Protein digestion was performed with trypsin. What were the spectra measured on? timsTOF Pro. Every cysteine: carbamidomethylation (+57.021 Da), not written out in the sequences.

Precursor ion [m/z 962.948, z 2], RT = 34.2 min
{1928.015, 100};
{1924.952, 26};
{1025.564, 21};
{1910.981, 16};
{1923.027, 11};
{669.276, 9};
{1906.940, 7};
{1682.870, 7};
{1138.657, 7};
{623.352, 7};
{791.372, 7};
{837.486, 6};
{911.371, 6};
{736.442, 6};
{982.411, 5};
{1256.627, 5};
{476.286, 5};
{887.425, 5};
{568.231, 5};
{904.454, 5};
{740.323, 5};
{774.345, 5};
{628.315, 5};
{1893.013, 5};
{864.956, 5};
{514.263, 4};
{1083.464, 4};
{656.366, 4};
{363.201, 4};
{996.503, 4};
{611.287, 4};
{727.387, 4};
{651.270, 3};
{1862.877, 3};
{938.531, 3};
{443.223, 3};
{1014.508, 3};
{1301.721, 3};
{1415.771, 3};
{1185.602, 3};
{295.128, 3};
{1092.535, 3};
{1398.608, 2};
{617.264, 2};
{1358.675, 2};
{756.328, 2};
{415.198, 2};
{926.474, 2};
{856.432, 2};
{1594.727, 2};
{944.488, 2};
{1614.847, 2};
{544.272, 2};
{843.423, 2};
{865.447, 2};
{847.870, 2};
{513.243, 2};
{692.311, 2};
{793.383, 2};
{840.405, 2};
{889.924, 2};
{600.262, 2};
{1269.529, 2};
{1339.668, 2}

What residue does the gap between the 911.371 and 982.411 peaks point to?
Gap of 71.040 observed, consistent with residue mass 71.037 for alanine (A).

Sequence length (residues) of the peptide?
Its length is 19 residues.

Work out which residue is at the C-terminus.
Glutamate (E)

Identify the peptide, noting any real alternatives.
ITLNDVADTAGNATGTDFE
Probability correct: 99%

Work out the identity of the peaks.
y2 at 295.128 | y5 at 568.231 | y6-H2O at 651.270 | b6 at 656.366 | y6 at 669.276 | b7 at 727.387 | y7 at 740.323 | y9 at 911.371 | y10 at 982.411 | b10-H2O at 996.503 | b10 at 1014.508 | y11 at 1083.464 | b13 at 1256.627 | y13 at 1269.529 | b14-H2O at 1339.668

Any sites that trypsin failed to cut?
None were missed.

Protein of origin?
Uncharacterized protein (L914_20685, W2M8D7), residues 483 to 501; the same sequence is also encoded elsewhere (other genes: 2).

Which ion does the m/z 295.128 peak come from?
m/z 295.128 = y2; the last 2 residues (FE), charge 1+.

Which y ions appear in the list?
y2, y5, y6, y7, y9, y10, y11 and y13.